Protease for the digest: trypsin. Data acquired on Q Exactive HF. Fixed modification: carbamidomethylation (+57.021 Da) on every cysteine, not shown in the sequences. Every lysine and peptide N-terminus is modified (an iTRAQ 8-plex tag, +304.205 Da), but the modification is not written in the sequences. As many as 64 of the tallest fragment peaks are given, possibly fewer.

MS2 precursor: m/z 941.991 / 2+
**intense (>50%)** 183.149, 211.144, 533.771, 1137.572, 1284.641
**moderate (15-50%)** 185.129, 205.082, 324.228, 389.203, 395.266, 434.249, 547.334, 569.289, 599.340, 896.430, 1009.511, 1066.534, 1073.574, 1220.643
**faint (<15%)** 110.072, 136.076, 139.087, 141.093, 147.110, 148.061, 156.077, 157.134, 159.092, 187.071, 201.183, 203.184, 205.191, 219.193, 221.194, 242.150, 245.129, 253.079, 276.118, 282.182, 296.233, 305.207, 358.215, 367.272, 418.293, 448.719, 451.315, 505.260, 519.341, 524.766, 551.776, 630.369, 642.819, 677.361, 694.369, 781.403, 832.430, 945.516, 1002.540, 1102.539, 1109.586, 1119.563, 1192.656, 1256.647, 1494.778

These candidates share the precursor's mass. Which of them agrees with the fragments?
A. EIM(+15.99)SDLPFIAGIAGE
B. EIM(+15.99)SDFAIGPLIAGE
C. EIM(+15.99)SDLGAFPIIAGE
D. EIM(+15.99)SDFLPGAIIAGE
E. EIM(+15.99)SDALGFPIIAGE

Pick C, EIM(+15.99)SDLGAFPIIAGE. Count of matched b and y ions: 11 for A, 12 for B, 15 for C, 10 for D and 13 for E.

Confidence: confident
Fragment assignments:
148.061 → y1
205.082 → y2
276.118 → y3
389.203 → y4
599.340 → y6
434.249 → b1
547.334 → b2
694.369 → b3
781.403 → b4
896.430 → b5
1009.511 → b6
1066.534 → b7
1137.572 → b8
1284.641 → b9
1494.778 → b11
187.071 → y2-H2O
630.369 → b3-CH4SO
832.430 → b5-CH4SO
945.516 → b6-CH4SO
1002.540 → b7-CH4SO
1073.574 → b8-CH4SO
1119.563 → b8-H2O
1220.643 → b9-CH4SO
519.341 → a2
1256.647 → a9
242.150 → internal-LGA
324.228 → internal-PII
395.266 → internal-PIIA